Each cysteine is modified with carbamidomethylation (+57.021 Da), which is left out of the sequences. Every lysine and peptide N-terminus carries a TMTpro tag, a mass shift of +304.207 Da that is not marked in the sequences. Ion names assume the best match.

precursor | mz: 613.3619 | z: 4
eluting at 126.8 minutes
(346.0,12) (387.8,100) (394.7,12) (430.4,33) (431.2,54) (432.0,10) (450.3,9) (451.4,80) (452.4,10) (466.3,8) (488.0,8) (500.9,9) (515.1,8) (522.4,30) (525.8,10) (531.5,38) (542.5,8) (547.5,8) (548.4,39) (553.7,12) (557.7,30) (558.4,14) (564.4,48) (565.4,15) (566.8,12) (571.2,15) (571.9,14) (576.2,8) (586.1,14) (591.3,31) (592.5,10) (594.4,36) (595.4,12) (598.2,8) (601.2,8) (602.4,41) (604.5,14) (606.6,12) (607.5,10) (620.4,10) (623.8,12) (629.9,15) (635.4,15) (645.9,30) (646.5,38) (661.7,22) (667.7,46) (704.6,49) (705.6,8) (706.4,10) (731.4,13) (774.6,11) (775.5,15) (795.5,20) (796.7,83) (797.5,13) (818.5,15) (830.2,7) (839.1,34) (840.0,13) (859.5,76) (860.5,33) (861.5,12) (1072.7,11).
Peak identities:
- 387.8: y4^2
- 796.7: y13^2
- 451.4: y1
- 859.5: b6
- 704.6: y11^2
- 564.4: y2
- 594.4: b3
- 839.1: b15^2
- 860.5: b6+i
- 645.9: b11-H2O^2
- 795.5: b14^2
- 571.2: b9^2
- 565.4: y2+i
- 571.9: y8^2
- 606.6: b10^2
- 595.4: b3+i
- 774.6: y4
- 452.4: y1+i
- 620.4: y9^2
- 488.0: y6^2
- 576.2: b3-H2O
- 547.5: y2-NH3
- 830.2: b15-H2O^2
Proposed sequence: MASPPAPSPAPPAISPIIK (99%)
Chemical formula: C101[13C]14H190N22[15N]4O29S
Calculated monoisotopic mass: 2449.4264 Da
Explained intensity: 49%
Organism: Homo sapiens
Order taken from the database: M1-S3, P4-A6, P7-S8, P12-A13, P16-I17

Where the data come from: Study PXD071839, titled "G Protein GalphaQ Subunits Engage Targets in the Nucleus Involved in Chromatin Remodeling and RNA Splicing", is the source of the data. Species of origin: Homo sapiens. Proximity labeling screen to identify signaling partners of the G protein alpha subunit Galphaq in HEK293A cells using TurboID fused to wild-type or constitutively active (Q209L) Galphaq, with a plasma membrane-targeted TurboID-CaaX as a non-specific control, each in triplicate. Biotinylated proteins were captured by streptavidin and quantified by TMT10plex multiplexed LC-MS/MS. The sample: strain: HEK293A; material: cells; extract: streptavidin pulldown of biotinylated proteins; multiplexed conditions: Galphaq(Q209L)-TurboID, Galphaq(wild type)-TurboID, TurboID-CaaX control. The sample was digested using trypsin. Spectra were acquired by CID fragmentation; the instrument was Orbitrap Fusion. Fragment m/z values are accurate only to about 0.5.